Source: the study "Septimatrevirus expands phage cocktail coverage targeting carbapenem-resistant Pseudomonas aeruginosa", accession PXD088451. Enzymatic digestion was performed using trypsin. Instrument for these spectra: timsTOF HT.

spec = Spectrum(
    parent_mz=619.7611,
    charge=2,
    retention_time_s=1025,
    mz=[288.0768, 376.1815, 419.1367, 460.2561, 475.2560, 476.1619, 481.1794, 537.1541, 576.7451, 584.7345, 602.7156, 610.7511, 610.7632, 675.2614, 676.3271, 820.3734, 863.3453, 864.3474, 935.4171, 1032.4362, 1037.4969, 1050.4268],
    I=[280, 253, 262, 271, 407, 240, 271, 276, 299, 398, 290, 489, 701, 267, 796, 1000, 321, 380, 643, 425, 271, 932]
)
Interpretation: STDDGSSNVDNK
Conf.: 0.99
Other contenders: none close
Elemental formula: C46H75N15O25
Theoretical neutral mass: 1237.5059 Da
Precursor mass error: +1.4 ppm
Share of listed intensity explained: 61%
Cleavages seen: 7 of 11
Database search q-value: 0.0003
Observed mass: 1237.508 Da
Residues the ladder does not order: S1-T2, S7-N8, D10-K12
Fragment annotation: y3 +DNK at 376.1815, y4 +V at 475.2560, y6 +SN at 676.3271, y8 +GS at 820.3734, y9 +D at 935.4171, y10 +D at 1050.4268, b4 at 419.1367, b5 +G at 476.1619, b9 at 863.3453, y10-H2O at 1032.4362, p-H2O^2+ at 610.7511